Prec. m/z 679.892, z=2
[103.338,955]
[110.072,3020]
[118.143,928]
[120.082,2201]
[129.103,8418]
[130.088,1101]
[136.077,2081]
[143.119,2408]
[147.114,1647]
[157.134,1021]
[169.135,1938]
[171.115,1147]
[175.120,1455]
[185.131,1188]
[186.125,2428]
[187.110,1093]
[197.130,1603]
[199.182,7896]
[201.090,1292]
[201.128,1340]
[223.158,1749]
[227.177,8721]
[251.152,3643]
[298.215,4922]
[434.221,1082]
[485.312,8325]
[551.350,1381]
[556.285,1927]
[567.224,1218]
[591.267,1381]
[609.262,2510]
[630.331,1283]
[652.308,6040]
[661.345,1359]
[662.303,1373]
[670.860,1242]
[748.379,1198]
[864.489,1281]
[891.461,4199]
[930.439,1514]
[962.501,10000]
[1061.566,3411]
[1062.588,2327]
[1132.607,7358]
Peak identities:
y8	962.501
b2	227.177
y1-H2O	129.103
y4	485.312
a2	199.182
y10	1132.607
b3	298.215
y7	891.461
y9	1061.566
internal-AV-CO	143.119
Y immonium	136.077
y1	147.114
internal-AE	201.090
internal-LA	185.131
internal-AV	171.115
y1-NH3	130.088
internal-LA-CO	157.134
Best match: LLAVAENYPQLK
ID confidence: high
Modified residues: none | Elemental formula: C63H103N15O18 | Calculated mass: 1357.7606 Da | Share of listed intensity explained: 60% | Bond coverage: 6 of 11 | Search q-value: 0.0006 | Protein match: LemA family protein (C3Y92_07790, A0A4P6HJT9) | Protein positions: 111-122 | Measured neutral mass: 1357.769 Da | Order not fixed by the main ion series: E6-Y8, P9-L11

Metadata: Experimental condition: material: cells; genotype: wild type; treatment: electron donor: ethanol; dose: 20 mM; medium: sulfate basal medium with cobalt and vitamin B12; time: mid-exponential phase. The digestion used trypsin. Instrument and fragmentation method: Orbitrap Exploris 480, HCD.